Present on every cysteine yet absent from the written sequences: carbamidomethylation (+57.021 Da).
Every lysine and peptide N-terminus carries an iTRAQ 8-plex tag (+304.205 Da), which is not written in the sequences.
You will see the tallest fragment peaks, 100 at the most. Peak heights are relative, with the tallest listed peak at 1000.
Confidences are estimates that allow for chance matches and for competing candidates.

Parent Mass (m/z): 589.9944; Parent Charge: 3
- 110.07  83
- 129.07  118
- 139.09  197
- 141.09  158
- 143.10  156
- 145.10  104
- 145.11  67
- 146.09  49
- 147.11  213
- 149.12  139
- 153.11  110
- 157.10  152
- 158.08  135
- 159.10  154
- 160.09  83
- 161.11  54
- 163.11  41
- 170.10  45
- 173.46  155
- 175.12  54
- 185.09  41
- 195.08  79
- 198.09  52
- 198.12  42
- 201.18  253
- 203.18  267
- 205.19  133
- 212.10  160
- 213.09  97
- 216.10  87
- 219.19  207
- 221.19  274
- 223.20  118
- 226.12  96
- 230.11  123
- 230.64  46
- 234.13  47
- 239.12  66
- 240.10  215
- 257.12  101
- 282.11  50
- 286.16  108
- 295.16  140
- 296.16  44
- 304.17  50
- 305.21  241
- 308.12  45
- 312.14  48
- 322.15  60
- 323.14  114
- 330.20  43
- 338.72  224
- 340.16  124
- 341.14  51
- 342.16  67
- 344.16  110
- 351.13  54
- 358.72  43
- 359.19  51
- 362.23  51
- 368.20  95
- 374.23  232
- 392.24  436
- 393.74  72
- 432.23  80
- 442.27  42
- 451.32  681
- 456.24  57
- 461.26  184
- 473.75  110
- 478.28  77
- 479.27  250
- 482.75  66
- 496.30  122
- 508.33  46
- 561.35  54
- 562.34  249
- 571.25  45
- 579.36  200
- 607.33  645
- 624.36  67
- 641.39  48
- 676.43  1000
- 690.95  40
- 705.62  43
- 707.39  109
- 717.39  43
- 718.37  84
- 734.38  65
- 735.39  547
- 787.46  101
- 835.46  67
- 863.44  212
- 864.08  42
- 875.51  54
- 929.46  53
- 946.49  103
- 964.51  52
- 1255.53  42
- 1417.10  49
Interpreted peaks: 676.43 -> y3 | 451.32 -> y1 | 607.33 -> b3 | 735.39 -> b4 | 392.24 -> b1 | 479.27 -> b2 | 562.34 -> y2-NH3 | 305.21 -> whole tag | 338.72 -> y3++ | 863.44 -> b5 | 707.39 -> a4 | 946.49 -> b6-H2O | 787.46 -> y4-NH3 | 835.46 -> a5 | 330.20 -> y3-NH3++
Best hit: SSQQQTQPQK, probability 0.99
Mods: only the fixed ones | Elemental formula: C60[13C]14H126N22[15N]2O25 | Theoretical neutral mass: 1766.9736 Da | Error: -6.9 ppm | Share of listed intensity explained: 38% | Cleavages seen: 7 of 9 | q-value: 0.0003 | Protein: Cell division cycle and apoptosis regulator protein 1 (CCAR1, A0A0B8RTV6) | Taxon: Sus scrofa | Neutral mass: 1766.961 Da | Order not fixed by the main ion series: T6-Q7, P8-Q9

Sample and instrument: Taxon: Sus scrofa domesticus. Sample details: run type: fraction series; strain: Duroc x Landrace x Large White crossbred; material: longissimus dorsi skeletal muscle; multiplexed diets: control (1.31% lysine), lysine deficiency (0.83% lysine), lysine rescue, pooled reference; fraction: 8. Protein digestion was performed with trypsin. Acquisition details: instrument Orbitrap Fusion, fragmentation HCD.